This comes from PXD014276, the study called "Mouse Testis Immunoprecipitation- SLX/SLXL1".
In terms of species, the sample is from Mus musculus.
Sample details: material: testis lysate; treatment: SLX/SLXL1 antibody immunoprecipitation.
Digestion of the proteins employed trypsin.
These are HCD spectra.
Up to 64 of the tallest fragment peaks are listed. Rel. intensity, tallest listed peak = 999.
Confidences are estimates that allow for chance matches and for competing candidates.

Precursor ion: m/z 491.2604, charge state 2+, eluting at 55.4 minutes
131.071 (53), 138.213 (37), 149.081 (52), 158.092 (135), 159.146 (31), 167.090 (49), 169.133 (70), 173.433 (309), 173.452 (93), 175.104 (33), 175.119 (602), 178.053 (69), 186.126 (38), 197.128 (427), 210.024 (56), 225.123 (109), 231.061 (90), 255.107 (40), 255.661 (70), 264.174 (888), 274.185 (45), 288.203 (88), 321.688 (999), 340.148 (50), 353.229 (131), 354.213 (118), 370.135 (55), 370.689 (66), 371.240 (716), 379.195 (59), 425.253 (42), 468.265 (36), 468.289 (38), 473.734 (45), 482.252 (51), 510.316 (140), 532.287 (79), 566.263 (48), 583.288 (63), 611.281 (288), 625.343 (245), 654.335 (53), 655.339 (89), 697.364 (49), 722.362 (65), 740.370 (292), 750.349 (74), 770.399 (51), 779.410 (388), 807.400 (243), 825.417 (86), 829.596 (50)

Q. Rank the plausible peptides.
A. (pyro)-QLDDRPVR 0.99

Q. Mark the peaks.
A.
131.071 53 ?
138.213 37 ?
149.081 52 ?
158.092 135 y1-NH3
159.146 31 ?
167.090 49 ?
169.133 70 ?
173.433 309 ?
173.452 93 ?
175.104 33 ?
175.119 602 y1
178.053 69 ?
186.126 38 ?
197.128 427 a2
210.024 56 ?
225.123 109 b2
231.061 90 internal-DD
255.107 40 ?
255.661 70 y4-NH3(2+)
264.174 888 y4(2+)
274.185 45 y2
288.203 88 ?
321.688 999 y5(2+)
340.148 50 b3
353.229 131 y3-H2O
354.213 118 y3-NH3
370.135 55 ?
370.689 66 y6-NH3(2+)
371.240 716 y3
379.195 59 y6(2+)
425.253 42 ?
468.265 36 ?
468.289 38 ?
473.734 45 ?
482.252 51 p-H2O(2+)
510.316 140 y4-NH3
532.287 79 ?
566.263 48 ?
583.288 63 ?
611.281 288 b5
625.343 245 y5-NH3
654.335 53 ?
655.339 89 ?
697.364 49 ?
722.362 65 ?
740.370 292 y6-NH3
750.349 74 ?
770.399 51 ?
779.410 388 ?
807.400 243 b7
825.417 86 ?
829.596 50 ?